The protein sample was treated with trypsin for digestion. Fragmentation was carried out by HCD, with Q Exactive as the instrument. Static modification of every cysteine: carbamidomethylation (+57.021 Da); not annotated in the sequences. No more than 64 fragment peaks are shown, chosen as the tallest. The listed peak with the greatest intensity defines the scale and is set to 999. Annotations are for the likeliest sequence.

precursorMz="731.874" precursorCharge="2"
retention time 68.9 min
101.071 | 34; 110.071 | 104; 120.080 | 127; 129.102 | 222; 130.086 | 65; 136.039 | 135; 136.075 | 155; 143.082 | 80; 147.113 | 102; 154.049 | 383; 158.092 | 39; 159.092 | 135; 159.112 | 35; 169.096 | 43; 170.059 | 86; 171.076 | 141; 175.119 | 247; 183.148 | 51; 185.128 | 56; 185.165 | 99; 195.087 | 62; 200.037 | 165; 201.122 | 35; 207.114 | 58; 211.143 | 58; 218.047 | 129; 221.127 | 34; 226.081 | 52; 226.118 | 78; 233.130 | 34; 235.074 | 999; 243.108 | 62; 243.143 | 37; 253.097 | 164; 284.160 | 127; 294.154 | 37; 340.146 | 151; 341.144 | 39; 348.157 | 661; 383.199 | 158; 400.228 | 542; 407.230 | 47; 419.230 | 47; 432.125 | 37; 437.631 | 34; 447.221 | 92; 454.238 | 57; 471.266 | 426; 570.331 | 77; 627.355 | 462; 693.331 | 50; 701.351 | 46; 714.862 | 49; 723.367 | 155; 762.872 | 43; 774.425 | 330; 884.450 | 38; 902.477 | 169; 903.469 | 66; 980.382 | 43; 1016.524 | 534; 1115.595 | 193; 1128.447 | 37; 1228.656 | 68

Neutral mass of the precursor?
Multiplying (m/z − 1.00728) by 2 gives a neutral mass of 1461.733 Da.

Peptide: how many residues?
13 residues in total.

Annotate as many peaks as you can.
b2+ (235.074); b3+ (348.157); y3+ (400.228); y9+ (1016.524); y6+ (627.355); y4+ (471.266); y7+ (774.425); y1+ (175.119); y10+ (1115.595); y8+ (902.477); y3-NH3+ (383.199); prec-NH3++ (723.367); b2-CH4SO+ (171.076); b3-CH4SO+ (284.160); immonium F (120.080); b4+ (447.221); int. PQ (226.118); y5+ (570.331); y11+ (1228.656); int. NQ (243.108); y4-NH3+ (454.238); a4+ (419.230); int. AP (169.096); y1-NH3+ (158.092); immonium Q (101.071)

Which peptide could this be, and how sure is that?
SM[+15.9949]LVNQFGVAPQR
Chance of being right: 0.99
Other contenders: none in contention

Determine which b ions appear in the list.
b2, b3 and b4.